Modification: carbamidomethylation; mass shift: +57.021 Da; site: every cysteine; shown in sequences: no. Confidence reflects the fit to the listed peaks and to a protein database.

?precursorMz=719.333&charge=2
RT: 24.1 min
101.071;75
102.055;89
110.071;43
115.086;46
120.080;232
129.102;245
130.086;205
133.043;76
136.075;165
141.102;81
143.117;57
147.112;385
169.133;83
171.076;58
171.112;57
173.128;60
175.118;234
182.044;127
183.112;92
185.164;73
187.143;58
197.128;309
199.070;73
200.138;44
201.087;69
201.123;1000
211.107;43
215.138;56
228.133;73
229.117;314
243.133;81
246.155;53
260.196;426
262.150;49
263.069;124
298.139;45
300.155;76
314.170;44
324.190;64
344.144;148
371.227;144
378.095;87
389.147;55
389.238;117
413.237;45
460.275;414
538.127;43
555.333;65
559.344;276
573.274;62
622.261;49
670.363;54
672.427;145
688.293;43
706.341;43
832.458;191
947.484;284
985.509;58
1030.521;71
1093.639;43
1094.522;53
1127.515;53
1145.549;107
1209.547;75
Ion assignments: y1 at 147.11, y2 at 260.20, y3 at 389.24, y4 at 460.28, y5 at 559.34, y6 at 672.43, y7 at 832.46, y8 at 947.48, y9 at 1094.52, y10 at 1209.55, b2 at 229.12, b3 at 344.14, y1-H2O at 129.10, y1-NH3 at 130.09, y3-H2O at 371.23, y9-CH4SO at 1030.52, y10-CH4SO at 1145.55, b2-H2O at 211.11, a2 at 201.12, internal VA-CO at 143.12, internal VA at 171.11, internal AE at 201.09, internal EI-CO at 215.14, internal EI at 243.13, internal N(+0.98)M(+15.99) at 263.07, internal VAE at 300.16, internal AEI at 314.17, internal N(+0.98)M(+15.99)D at 378.10, internal DCI at 389.15, internal IVAE at 413.24, internal N(+0.98)M(+15.99)DC at 538.13, E immonium at 102.06, C(cam) immonium at 133.04
Best match: DLN(+0.98)M(+15.99)DCIVAEIK
Reliability: confident, 99%
Not ruled out: nothing close
Modified residues: deamidation on N3 and oxidation on M4; Monoisotopic mass: 1436.6527 Da; Matched intensity: 68%; Cleavages seen: 10 of 11; Neutral mass: 1436.651 Da; Stretches of unproven order: D1-L2

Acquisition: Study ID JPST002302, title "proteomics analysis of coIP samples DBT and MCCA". This one is from Mus musculus. Sample conditions: genotype: wild type; treatment: anti-MCCA antibody pull-down. Protease for the digest: trypsin. MS2 spectra: HCD, acquired on Q Exactive.